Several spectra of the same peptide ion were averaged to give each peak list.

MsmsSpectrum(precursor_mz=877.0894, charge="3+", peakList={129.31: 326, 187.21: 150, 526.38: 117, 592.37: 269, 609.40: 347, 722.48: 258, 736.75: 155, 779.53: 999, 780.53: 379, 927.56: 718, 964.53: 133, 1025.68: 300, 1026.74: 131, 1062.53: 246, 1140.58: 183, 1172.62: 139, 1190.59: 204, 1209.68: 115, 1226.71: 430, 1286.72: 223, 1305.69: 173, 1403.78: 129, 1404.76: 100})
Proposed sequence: ELVC(cam)GLSHMYNVSNVFGIQNGYK
Probability: 90%
Modifications: carbamidomethylation on C4 | Calculated mass: 2628.2465 Da | Matched intensity: 70% | Bonds covered: 6 of 22
Peak identities:
ion	m/z
y5	609.40
y6	722.48
y7	779.53
y9	1025.68
y11	1226.71
b10	1190.59
b12	1403.78
y1-H2O	129.31
y5-NH3	592.37
y11-NH3	1209.68
b10-H2O	1172.62
b11-H2O	1286.72
y7 isotope	780.53
y9 isotope	1026.74
b12 isotope	1404.76

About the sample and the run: The specimen is from Zea mays. The peptide ions were fragmented by HCD. Fragment masses are of low resolution, good to about 0.5 m/z.